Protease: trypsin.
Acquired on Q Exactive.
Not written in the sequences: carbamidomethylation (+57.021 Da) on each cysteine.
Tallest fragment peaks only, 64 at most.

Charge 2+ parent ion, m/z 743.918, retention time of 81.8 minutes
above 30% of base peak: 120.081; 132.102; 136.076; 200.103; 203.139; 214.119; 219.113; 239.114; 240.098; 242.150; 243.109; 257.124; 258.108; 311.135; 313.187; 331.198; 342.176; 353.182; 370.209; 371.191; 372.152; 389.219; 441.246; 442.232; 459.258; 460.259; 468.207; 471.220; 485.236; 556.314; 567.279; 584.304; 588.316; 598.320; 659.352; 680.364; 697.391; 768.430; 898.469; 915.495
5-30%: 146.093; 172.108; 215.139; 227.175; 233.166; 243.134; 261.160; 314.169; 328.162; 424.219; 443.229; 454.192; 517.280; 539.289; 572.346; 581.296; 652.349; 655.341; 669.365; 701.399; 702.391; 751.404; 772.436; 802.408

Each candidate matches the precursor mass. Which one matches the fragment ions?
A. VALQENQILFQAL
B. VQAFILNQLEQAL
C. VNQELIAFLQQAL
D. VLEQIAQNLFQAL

Chosen: C (VNQELIAFLQQAL).

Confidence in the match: 99%
Explained peaks:
* 584.30 = b5
* 313.19 = y3-H2O
* 485.24 = NQEL internal
* 132.10 = y1
* 441.25 = y4-H2O
* 120.08 = imm F
* 331.20 = y3
* 203.14 = y2
* 372.15 = NQE internal
* 471.22 = b4
* 915.50 = b8
* 370.21 = LQQ internal
* 342.18 = b3
* 768.43 = b7
* 460.26 = AFLQ internal
* 697.39 = b6
* 214.12 = b2
* 567.28 = b5-NH3
* 371.19 = QEL internal
* 442.23 = y4-NH3
* 389.22 = FLQ internal
* 680.36 = b6-NH3
* 459.26 = y4
* 898.47 = b8-NH3
* 353.18 = QEL-H2O internal
* 556.31 = a5
* 314.17 = y3-NH3
* 328.16 = QQA internal
* 517.28 = FLQQ internal
* 751.40 = b7-NH3
* 572.35 = y5
* 454.19 = b4-NH3
* 443.23 = a4
* 702.39 = y6-NH3